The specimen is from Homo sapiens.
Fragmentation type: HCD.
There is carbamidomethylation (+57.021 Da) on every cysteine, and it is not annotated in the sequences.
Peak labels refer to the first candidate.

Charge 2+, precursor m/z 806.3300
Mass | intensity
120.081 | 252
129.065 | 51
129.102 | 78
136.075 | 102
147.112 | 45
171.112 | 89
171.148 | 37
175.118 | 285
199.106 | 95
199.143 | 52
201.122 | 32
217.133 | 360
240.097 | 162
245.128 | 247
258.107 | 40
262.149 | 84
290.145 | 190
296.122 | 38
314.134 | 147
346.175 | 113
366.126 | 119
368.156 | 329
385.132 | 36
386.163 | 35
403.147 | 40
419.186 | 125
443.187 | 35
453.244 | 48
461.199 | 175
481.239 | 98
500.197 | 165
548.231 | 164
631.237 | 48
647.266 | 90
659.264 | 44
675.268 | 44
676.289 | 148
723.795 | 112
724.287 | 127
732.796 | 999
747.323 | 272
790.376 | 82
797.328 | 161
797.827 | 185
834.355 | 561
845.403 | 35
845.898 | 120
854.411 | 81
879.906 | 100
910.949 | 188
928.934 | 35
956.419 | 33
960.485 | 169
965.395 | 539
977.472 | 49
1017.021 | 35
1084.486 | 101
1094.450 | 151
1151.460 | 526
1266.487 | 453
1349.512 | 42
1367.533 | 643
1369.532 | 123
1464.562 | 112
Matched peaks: 175.118 (y1 +R), 290.145 (y2 +D), 419.186 (y3 +E), 548.231 (y4 +E), 676.289 (y5 +Q), 747.323 (y6 +A), 834.355 (y7 +S), 965.395 (y8 +M), 1151.460 (y10 +GE), 1266.487 (y11 +D), 1367.533 (y12 +T), 732.796 (y13(2+) +P), 245.128 (b2 +FP), 346.175 (b3 +T), 461.199 (b4 +D), 647.266 (b6 +GE), 659.264 (y5-17), 1349.512 (y12-18), 675.268 (y12-18(2+)), 723.795 (y13-18(2+)), 724.287 (y13-17(2+)), 443.187 (b4-18), 217.133 (a2), 797.328 (p-18(2+)), 171.112 (internal PT-28), 199.106 (internal PT), 240.097 (internal QE-18), 258.107 (internal QE), 296.122 (internal PTD-18), 314.134 (internal PTD), 403.147 (internal TDGE), 500.197 (internal PTDGE), 631.237 (internal PTDGEM), 120.081 (imm(F)), 797.827 (p-18(2+) 13C)
Call: FPTDGEMSAQEEDR
Reliability: firm
Theoretical neutral mass: 1610.6519 Da | Precursor error: -4.0 ppm | Intensity explained: 75% | Bond coverage: 12 of 13 | Source protein: Pescadillo homolog (PES1, O00541) | Position in protein: 300-313 | Precursor neutral mass: 1610.645 Da